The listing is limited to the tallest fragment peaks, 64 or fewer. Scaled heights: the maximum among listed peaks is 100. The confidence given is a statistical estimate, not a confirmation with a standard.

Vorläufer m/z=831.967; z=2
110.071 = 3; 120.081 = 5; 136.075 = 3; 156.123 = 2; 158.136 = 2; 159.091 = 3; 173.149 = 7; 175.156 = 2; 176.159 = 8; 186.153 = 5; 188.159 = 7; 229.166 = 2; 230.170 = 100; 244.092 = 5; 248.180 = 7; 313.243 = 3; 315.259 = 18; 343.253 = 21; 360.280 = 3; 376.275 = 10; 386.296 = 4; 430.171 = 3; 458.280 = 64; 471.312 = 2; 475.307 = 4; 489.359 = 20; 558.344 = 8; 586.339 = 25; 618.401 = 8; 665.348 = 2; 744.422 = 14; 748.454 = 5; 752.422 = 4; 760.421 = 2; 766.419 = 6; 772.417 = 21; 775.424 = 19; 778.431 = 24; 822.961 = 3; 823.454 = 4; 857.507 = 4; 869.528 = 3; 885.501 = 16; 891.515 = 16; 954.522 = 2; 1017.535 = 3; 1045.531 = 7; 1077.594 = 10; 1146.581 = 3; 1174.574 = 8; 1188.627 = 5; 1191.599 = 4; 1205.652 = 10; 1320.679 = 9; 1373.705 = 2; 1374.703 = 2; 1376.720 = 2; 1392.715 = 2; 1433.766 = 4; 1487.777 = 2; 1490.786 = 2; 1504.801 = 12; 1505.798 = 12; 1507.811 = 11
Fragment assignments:
489.359,y2 +K[+229.1629]L
618.401,y3 +E
778.431,y4 +C[+57.0215]
891.515,y5 +L
1077.594,y6 +W
1205.652,y7 +Q
1320.679,y8 +D
343.253,b1 +[+229.1629]-L
458.280,b2 +D
586.339,b3 +Q
772.417,b4 +W
885.501,b5 +L
1045.531,b6 +C[+57.0215]
1174.574,b7 +E
766.419,b8++ +K[+229.1629]
760.421,y4-H2O
1188.627,y7-NH3
315.259,a1
558.344,a3
744.422,a4
857.507,a5
1017.535,a6
1146.581,a7
822.961,p-H2O++
823.454,p-NH3++
244.092,int. DQ
430.171,int. DQW
159.091,imm(W)
230.170,whole tag
Shortlist:
- [+229.1629]-LDQWLC[+57.0215]EK[+229.1629]L (confident)
Modified residues: a TMT 6/10/11-plex tag on the N-terminus, carbamidomethylation on C6 and a TMT 6/10/11-plex tag on K8
Formula: C70[13C]8H125N15[15N]2O20S
Monoisotopic mass: 1661.9217 Da
Matched intensity: 72%
Backbone bonds with an ion: 8 of 8
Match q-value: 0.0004
Protein: Alpha-lactalbumin (LALBA, P00711)
Species: Bos taurus
Order not fixed by the main ion series: none

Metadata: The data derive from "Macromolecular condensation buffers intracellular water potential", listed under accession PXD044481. The sample analysed here came from Mus musculus. Experimental condition: material: primary lung fibroblasts; tmt channels: control, hypoosmotic, hyperosmotic, low temperature, high temperature (duplicates) mixed in one run. Digest: trypsin. MS/MS on Q Exactive, fragmentation by HCD.